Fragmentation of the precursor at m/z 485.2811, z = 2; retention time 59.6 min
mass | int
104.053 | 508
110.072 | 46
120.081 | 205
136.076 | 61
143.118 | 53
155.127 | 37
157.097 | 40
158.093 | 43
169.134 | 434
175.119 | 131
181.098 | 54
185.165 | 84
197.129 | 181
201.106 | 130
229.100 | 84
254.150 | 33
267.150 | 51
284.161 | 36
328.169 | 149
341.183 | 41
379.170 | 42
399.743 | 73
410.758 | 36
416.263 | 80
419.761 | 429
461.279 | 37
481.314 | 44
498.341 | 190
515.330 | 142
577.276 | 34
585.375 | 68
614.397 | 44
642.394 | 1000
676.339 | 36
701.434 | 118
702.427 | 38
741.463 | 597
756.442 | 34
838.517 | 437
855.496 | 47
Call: MPVGSPLLR, very high
Modified residues: none
Chemical formula: C43H76N12O11S
Calculated mass: 968.5477 Da
Precursor mass error: -0.1 ppm
Cleavages seen: 6 of 8
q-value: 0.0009
From protein: Large ribosomal subunit protein mL66 (MRPS18A, Q9NVS2)
Protein positions: 174-182
Neutral mass: 968.548 Da
Order not shown by the fragments: P6-L8
Peak annotations: {"175.119": "y(1)", "498.341": "y(4)", "585.375": "y(5)", "642.394": "y(6)", "741.463": "y(7)", "838.517": "y(8)", "419.761": "y(8)(2+)", "229.100": "b(2)", "328.169": "b(3)", "158.093": "y(1)-NH3", "481.314": "y(4)-NH3", "410.758": "y(8)-H2O(2+)", "201.106": "a(2)", "157.097": "int VG", "169.134": "int PV-CO", "197.129": "int PV", "254.150": "int PVG", "341.183": "int PVGS", "104.053": "immonium M"}

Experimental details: The sample analysed here came from Homo sapiens. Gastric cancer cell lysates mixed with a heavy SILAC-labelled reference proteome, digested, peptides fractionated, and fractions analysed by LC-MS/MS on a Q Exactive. The sample: strain: SNU-1; material: cells; health: stomach cancer; fraction: fraction 7. The digestion used trypsin. Instrument: Q Exactive; fragmentation: HCD.